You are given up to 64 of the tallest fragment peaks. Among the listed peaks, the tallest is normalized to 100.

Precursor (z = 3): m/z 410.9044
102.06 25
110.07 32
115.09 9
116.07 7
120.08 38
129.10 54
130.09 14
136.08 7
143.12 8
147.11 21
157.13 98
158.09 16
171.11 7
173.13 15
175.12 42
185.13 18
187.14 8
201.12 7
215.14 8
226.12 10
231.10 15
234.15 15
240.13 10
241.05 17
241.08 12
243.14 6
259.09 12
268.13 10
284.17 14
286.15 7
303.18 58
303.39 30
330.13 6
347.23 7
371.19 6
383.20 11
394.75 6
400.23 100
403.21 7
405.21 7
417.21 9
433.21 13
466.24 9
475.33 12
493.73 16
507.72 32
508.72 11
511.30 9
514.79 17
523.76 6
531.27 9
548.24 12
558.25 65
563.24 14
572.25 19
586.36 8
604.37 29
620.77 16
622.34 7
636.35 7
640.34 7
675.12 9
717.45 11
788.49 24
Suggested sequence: AIEEAIEKLSK
Confidence: 0.99
Other contenders: none found
Molecular formula: C54H95N13O19; Explained intensity: 31%; Cleavages seen: 8 of 10; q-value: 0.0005; Neutral mass: 1229.691 Da; Order taken from the database: A1-I2
Assignments: 102.06 = imm. E | 129.10 = y1-H2O | 130.09 = y1-NH3 | 147.11 = y1 | 157.13 = a2 | 185.13 = b2 | 234.15 = y2 | 330.13 = internal-EEA | 347.23 = y3 | 394.75 = y7^2+ | 475.33 = y4 | 514.79 = y9-H2O^2+ | 586.36 = y5-H2O | 604.37 = y5 | 717.45 = y6 | 788.49 = y7

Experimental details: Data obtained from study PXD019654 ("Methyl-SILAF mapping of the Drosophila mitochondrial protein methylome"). Taxon: Drosophila melanogaster. Digestion of the proteins employed trypsin. Frag. method: HCD.